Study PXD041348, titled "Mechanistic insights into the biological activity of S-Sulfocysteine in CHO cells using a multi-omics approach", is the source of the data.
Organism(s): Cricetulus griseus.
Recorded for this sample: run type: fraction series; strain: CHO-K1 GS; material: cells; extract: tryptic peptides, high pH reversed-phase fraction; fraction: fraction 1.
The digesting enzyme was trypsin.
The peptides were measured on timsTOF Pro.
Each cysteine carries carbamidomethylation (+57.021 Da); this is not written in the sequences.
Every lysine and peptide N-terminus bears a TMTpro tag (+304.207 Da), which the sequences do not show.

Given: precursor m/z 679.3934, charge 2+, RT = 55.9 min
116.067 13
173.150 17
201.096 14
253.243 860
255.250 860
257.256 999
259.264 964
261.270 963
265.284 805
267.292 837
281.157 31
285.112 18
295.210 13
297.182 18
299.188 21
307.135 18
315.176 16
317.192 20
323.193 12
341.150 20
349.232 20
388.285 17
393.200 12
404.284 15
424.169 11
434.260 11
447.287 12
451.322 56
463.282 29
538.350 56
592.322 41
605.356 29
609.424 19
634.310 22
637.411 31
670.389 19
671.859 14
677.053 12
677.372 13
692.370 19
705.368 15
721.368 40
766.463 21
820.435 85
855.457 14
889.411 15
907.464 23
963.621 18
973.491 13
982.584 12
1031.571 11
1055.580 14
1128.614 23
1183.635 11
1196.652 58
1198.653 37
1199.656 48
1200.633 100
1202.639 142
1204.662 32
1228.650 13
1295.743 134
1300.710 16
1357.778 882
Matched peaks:
| m/z | ion |
|---|---|
| 451.322 | y1 |
| 463.282 | b2 |
| 538.350 | y2 |
| 592.322 | b3 |
| 637.411 | y3 |
| 670.389 | p-H2O²⁺ |
| 721.368 | b4 |
| 766.463 | y4 |
| 820.435 | b5 |
| 907.464 | b6 |
| 1357.778 | p |
Candidate peptides:
1. ASEEVSK - 90%
Molecular formula: C46[13C]14H102N10[15N]4O20
Precursor error: -1.7 ppm
Intensity explained: 15%
Cleavages seen: 5 of 6
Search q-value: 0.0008
Neutral mass: 1356.772 Da